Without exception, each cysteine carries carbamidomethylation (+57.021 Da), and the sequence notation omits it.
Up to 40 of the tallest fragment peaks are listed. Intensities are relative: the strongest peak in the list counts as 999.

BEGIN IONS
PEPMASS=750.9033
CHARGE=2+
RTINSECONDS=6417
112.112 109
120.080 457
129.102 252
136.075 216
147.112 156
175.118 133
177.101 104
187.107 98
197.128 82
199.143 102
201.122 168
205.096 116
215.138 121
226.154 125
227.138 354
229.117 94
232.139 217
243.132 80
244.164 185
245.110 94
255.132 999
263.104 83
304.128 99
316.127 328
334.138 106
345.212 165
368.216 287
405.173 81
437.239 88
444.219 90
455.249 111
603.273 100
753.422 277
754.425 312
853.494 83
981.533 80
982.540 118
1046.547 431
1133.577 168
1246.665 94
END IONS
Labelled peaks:
ion	m/z
y1	147.112
y2	244.164
y3	345.212
y9	1046.547
y10	1133.577
y11	1246.665
b2	255.132
b3	368.216
b4	455.249
y1-H2O	129.102
y2-H2O	226.154
b4-H2O	437.239
a1	112.112
a2	227.138
int. LS	201.122
int. DL	229.117
int. PDNYL	603.273
imm(Y)	136.075
Top candidate: (+26.02)-IDLSPDNYLVTPK
Match confidence: good
Mods: an acetaldehyde adduct on the N-terminus
Mass error: +3.3 ppm
Intensity explained: 56%
Bonds covered: 6 of 12
Observed mass: 1499.792 Da

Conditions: Protein cleavage by trypsin. Instrument and fragmentation method: Q Exactive Plus, HCD.